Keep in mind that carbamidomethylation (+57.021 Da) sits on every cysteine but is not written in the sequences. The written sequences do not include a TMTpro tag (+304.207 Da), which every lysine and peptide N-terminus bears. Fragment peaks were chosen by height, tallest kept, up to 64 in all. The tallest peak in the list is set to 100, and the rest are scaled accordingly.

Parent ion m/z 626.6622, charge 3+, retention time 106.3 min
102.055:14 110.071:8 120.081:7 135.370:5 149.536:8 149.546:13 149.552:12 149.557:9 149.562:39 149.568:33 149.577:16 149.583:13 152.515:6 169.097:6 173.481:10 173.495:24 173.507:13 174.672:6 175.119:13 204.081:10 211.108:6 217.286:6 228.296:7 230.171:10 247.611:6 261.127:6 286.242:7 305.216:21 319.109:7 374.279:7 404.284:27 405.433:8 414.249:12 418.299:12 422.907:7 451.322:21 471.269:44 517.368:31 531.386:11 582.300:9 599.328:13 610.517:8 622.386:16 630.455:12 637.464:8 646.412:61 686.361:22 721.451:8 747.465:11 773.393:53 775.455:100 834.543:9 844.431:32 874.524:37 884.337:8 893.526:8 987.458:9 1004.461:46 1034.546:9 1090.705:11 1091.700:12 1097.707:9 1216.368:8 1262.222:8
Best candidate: VLEEVCASSQGPAAR (confidence 99%)
Mods: only the fixed ones; Molecular formula: C72[13C]7H133N21[15N]2O27S; Theoretical neutral mass: 1876.9638 Da; Precursor error: +0.5 ppm; Matched intensity: 53%; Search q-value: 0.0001; Protein's organism: Mus musculus; Residues whose order the peaks leave open: P12-A14
What each peak is:
  102.055 imm. E
  169.097 int. PA
  175.119 y1
  305.216 whole tag
  319.109 int. CAS
  404.284 b1
  414.249 y4
  471.269 y5
  517.368 b2
  582.300 y6-NH3
  599.328 y6
  646.412 b3
  686.361 y7
  773.393 y8
  775.455 b4
  844.431 y9
  874.524 b5
  1004.461 y10
  1034.546 b6

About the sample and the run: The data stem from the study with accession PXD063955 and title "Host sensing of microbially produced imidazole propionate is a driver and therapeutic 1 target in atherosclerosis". The material is from Mus musculus. Cells lysed in 2% SDS/TCEP buffer with protease and phosphatase inhibitors, boiled, clarified; protein digested and analysed by LC-MS/MS on an Orbitrap Fusion, likely isobaric-labelled multiplexes with peptide fractions. The peptides come from proteins digested with trypsin. MS/MS on Orbitrap Fusion, fragmentation by HCD.